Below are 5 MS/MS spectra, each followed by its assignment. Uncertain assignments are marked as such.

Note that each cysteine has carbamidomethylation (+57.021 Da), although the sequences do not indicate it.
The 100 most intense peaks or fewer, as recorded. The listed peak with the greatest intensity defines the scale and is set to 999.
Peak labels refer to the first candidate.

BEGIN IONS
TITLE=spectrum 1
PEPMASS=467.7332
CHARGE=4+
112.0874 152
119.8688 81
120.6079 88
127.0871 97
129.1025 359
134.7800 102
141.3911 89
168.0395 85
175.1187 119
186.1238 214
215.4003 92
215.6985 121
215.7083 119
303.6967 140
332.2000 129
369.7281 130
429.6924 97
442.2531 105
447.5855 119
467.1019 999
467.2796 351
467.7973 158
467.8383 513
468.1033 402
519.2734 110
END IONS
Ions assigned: none
Shortlist: unidentified

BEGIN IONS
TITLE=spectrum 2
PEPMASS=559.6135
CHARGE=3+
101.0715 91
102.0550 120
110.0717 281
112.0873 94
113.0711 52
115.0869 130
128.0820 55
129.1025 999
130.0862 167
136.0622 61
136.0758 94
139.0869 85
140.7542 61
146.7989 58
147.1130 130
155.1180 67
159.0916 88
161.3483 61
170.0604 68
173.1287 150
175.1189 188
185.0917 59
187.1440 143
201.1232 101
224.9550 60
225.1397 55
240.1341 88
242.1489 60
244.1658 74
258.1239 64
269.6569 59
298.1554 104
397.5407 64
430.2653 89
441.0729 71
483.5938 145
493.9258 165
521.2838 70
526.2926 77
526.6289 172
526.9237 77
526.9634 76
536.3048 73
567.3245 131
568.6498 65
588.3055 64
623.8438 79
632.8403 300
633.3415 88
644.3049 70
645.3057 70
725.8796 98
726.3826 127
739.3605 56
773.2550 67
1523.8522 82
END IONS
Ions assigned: none
Shortlist: no peptide assigned

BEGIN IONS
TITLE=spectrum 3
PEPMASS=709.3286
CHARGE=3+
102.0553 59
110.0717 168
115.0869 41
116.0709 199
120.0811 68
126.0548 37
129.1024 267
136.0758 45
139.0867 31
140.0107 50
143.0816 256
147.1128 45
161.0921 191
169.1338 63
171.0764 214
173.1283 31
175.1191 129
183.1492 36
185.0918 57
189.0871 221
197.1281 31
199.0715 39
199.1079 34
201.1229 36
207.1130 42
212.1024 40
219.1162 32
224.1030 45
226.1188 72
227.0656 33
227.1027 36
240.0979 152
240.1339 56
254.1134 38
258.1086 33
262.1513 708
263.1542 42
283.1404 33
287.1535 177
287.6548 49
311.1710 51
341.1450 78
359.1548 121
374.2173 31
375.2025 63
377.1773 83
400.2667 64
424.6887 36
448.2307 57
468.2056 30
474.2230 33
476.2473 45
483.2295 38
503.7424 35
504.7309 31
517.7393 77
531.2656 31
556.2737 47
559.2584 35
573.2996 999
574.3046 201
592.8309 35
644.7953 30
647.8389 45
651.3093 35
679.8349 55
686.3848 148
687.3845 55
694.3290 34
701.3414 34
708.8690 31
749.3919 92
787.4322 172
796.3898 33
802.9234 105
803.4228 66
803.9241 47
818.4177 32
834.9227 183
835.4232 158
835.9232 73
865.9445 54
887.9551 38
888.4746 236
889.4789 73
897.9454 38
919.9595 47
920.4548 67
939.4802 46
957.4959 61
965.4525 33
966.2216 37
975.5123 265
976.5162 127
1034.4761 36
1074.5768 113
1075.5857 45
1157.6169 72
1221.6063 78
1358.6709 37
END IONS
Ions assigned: none
Shortlist: not identified

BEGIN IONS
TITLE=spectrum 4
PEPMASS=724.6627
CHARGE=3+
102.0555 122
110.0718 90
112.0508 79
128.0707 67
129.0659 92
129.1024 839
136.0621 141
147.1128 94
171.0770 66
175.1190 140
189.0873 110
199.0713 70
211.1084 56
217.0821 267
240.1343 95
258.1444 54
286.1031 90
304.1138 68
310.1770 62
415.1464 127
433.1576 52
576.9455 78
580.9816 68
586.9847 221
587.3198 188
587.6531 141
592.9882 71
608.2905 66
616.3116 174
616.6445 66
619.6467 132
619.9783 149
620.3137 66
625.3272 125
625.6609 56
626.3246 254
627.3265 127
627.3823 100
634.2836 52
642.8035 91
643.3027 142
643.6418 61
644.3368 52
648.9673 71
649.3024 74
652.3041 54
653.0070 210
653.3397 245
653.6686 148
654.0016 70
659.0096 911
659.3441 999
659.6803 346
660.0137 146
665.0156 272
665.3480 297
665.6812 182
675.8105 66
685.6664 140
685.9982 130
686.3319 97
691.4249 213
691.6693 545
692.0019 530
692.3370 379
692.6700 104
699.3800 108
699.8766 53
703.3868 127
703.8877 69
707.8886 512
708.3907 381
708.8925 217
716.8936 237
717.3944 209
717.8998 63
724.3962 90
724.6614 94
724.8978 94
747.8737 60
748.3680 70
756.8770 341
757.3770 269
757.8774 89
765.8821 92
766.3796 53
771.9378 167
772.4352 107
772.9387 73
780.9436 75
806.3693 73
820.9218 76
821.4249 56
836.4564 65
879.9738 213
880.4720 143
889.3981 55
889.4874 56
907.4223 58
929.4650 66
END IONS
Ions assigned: none
Shortlist: no peptide assigned

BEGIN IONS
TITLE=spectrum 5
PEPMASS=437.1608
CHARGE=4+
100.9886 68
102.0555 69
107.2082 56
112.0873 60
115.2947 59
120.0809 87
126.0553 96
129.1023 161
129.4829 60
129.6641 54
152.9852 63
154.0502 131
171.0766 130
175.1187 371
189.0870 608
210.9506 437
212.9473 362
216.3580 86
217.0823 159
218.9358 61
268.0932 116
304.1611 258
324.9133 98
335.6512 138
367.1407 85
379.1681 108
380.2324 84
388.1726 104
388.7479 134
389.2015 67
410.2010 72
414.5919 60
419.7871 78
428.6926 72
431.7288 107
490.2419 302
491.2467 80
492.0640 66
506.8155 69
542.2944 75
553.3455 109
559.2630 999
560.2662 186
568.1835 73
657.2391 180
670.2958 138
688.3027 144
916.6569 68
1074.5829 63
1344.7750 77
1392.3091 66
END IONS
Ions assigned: none
Shortlist: unidentified

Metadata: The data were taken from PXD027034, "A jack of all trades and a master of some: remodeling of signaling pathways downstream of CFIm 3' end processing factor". Material from Homo sapiens was analysed. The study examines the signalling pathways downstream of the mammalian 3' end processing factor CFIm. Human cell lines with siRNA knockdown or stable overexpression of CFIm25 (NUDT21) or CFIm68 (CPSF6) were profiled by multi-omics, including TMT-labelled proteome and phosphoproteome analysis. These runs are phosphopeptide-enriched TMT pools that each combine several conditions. Acquired on Q Exactive HF.